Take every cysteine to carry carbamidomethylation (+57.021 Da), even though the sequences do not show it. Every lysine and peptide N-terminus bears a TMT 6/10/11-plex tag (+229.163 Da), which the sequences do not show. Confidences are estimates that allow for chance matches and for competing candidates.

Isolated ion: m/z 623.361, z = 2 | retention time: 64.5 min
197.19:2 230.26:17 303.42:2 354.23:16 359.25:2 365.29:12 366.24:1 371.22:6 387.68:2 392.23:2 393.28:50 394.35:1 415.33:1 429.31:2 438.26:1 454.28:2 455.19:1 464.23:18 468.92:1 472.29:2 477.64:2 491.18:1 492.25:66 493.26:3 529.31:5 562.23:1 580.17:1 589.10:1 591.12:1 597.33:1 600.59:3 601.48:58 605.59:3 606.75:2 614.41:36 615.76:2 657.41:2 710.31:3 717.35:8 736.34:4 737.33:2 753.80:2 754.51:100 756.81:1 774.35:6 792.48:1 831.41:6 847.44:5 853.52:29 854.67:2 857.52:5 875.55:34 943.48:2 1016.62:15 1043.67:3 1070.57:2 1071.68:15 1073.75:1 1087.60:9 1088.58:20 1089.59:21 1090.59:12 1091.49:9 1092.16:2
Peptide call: YVPQGTPVR (confidence 0.99)
Modifications: only the fixed ones
Theoretical neutral mass: 1244.7080 Da
Matched intensity: 66%
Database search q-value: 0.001
Neutral mass: 1244.707 Da
Cleavage: one end was not made by the enzyme
Order taken from the database: P7-V8
What each peak is:
197.19 2 ?
230.26 17 ?
303.42 2 ?
354.23 16 y3-NH3
359.25 2 ?
365.29 12 a1
366.24 1 ?
371.22 6 y3
387.68 2 ?
392.23 2 ?
393.28 50 b1
394.35 1 b1 isotope
415.33 1 ?
429.31 2 ?
438.26 1 ?
454.28 2 ?
455.19 1 ?
464.23 18 a2
468.92 1 ?
472.29 2 y4
477.64 2 ?
491.18 1 ?
492.25 66 b2
493.26 3 b2 isotope
529.31 5 y5
562.23 1 ?
580.17 1 ?
589.10 1 ?
591.12 1 ?
597.33 1 ?
600.59 3 ?
601.48 58 ?
605.59 3 ?
606.75 2 ?
614.41 36 prec-H2O++
615.76 2 ?
657.41 2 y6
710.31 3 ?
717.35 8 b4
736.34 4 y7-H2O
737.33 2 ?
753.80 2 ?
754.51 100 y7
756.81 1 ?
774.35 6 b5
792.48 1 ?
831.41 6 ?
847.44 5 a6
853.52 29 y8
854.67 2 y8 isotope
857.52 5 b6-H2O
875.55 34 b6
943.48 2 ?
1016.62 15 ?
1043.67 3 a8
1070.57 2 ?
1071.68 15 b8
1073.75 1 ?
1087.60 9 ?
1088.58 20 ?
1089.59 21 ?
1090.59 12 ?
1091.49 9 ?
1092.16 2 ?

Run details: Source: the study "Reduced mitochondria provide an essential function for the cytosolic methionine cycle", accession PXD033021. Sample: Paratrimastix pyriformis. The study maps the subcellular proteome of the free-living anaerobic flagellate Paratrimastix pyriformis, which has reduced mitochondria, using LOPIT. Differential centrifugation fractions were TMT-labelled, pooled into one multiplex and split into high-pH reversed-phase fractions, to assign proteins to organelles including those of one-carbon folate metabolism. Recorded for this sample: material: cells; tmt channels: differential centrifugation subcellular fractions (LOPIT). Digestion: trypsin. Instrument and fragmentation method: Orbitrap Fusion, CID. The fragment scans are low resolution (about ±0.5 m/z).